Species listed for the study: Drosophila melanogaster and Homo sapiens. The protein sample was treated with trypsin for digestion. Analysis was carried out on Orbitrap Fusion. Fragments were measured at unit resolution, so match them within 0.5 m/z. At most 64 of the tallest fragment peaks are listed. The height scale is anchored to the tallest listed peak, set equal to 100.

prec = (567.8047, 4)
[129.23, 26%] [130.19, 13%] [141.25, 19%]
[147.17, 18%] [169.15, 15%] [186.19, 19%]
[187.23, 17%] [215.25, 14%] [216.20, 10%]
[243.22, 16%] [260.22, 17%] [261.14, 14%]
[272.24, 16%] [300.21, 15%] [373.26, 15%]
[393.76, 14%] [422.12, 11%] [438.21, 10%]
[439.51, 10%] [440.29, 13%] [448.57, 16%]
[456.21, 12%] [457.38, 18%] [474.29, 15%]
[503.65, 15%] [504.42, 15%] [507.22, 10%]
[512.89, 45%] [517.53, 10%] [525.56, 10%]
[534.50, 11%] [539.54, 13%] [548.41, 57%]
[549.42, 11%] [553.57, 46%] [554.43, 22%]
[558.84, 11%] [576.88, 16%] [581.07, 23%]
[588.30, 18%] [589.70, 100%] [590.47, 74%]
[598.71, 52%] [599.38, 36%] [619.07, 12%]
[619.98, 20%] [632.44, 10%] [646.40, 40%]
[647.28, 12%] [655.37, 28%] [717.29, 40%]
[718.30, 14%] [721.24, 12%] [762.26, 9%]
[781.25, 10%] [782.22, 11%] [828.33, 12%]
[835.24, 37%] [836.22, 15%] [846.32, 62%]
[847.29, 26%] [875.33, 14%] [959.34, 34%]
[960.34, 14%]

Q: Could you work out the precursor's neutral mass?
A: 2267.190 Da, from (m/z − 1.00728) × 4.

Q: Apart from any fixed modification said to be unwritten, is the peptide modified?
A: No modifications to list.

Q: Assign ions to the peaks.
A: 589.70: b11-H2O 2+, 846.32: y7, 548.41: b10 2+, 598.71: b11 2+, 512.89: b9 2+, 646.40: b12-H2O 2+, 717.29: y6, 959.34: y8, 655.37: b12 2+, 847.29: y7 isotope, 588.30: y5, 147.17: y1, 260.22: y2, 474.29: y4, 373.26: y3 or b3, 718.30: y6 isotope, 960.34: y8 isotope, 828.33: y7-H2O, 456.21: y4-H2O

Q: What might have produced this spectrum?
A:
* KPFGHNQSQATILEENTILK [99%]

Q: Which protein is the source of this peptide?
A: non-specific serine/threonine protein kinase (Tlk, B7Z126, Drosophila melanogaster), residues 1367 to 1386; number of other genes with the same peptide: 1.

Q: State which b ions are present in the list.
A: b9, b10, b11 and b12.